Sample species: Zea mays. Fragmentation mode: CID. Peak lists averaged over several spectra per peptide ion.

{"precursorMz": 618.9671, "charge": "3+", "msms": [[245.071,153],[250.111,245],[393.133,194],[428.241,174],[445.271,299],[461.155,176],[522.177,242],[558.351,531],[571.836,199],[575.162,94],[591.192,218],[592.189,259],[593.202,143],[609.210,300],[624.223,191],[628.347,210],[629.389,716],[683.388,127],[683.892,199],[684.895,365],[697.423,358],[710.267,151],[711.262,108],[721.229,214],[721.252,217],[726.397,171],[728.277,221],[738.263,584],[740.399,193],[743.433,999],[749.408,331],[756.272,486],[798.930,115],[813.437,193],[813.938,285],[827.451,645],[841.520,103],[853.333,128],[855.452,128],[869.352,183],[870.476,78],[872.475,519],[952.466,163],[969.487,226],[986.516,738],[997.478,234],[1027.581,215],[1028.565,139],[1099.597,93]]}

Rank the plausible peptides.
NYDESFINENAINAIK
Chance of being right: 99%

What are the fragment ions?
245.071: DE internal, 250.111: a2, 393.133: b3, 428.241: y4-NH3, 445.271: y4, 522.177: b4, 558.351: y5, 591.192: b5-H2O, 592.189: b5-NH3, 593.202: b5-NH3+i, 609.210: b5, 629.389: y6, 726.397: y7-NH3, 728.277: a6, 738.263: b6-H2O, 743.433: y7, 756.272: b6, 855.452: y8-NH3, 869.352: b7, 872.475: y8, 969.487: y9-NH3, 986.516: y9, 1099.597: y10

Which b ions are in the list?
b3, b4, b5, b6 and b7.

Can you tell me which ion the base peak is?
m/z 743.433 is labelled y7, which refers to the last 7 residues (NAINAIK), charge 1+.

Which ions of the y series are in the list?
y4, y5, y6, y7, y8, y9 and y10.

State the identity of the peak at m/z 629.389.
mz=629.389; ion=y6; description=the last 6 residues (AINAIK), charge 1+